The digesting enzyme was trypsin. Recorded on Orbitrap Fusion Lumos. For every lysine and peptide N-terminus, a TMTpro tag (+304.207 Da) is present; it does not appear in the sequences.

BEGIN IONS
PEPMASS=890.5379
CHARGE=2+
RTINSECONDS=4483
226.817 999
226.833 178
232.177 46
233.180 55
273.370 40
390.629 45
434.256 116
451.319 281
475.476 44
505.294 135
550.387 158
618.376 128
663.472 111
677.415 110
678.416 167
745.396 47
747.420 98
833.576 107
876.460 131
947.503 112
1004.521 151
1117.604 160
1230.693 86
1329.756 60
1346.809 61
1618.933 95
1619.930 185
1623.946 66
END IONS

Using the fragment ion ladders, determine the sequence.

The precursor at m/z 890.5379, charge 2+, has a neutral mass of 1779.061 Da.

y ions, from the C-terminus, starting at water plus a proton (19.018):
y1 451.319: +432.301 = K(+304.21)
y2 550.387: +99.068 = V
y3 663.472: +113.085 = L/I
y5 833.576: +170.104 = maybe A + V, or G + L/I; order not shown
y(n) 1346.809: +513.233 = residues not identified by this step
From the end of the y ladder to the whole peptide (MH+): 433.26 = E with the terminal +304.21

b ions, from the N-terminus, starting at a proton (1.007):
b1 434.256: +433.249 = E with the terminal +304.21
b2 505.294: +71.038 = A
b3 618.376: +113.082 = L/I
b4 747.420: +129.044 = E
b5 876.460: +129.040 = E
b6 947.503: +71.043 = A
b7 1004.521: +57.018 = G
b8 1117.604: +113.083 = L/I
b9 1230.693: +113.089 = L/I
b10 1329.756: +99.063 = V
Last b ion to MH+ minus water: 432.30 = K(+304.21)

The matched peptide reads EAIEEAGLIVK and has a calculated mass of 1779.064 Da. Note that the steps do not separate L from I.

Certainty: very high, 99%
Fragment matches: y1 +K at 451.319, y2 +V at 550.387, y3 +I at 663.472, y5 +GL at 833.576, y10 at 1346.809, b1 +E at 434.256, b2 +A at 505.294, b3 +I at 618.376, b4 +E at 747.420, b5 +E at 876.460, b6 +A at 947.503, b7 +G at 1004.521, b8 +L at 1117.604, b9 +I at 1230.693, b10 +V at 1329.756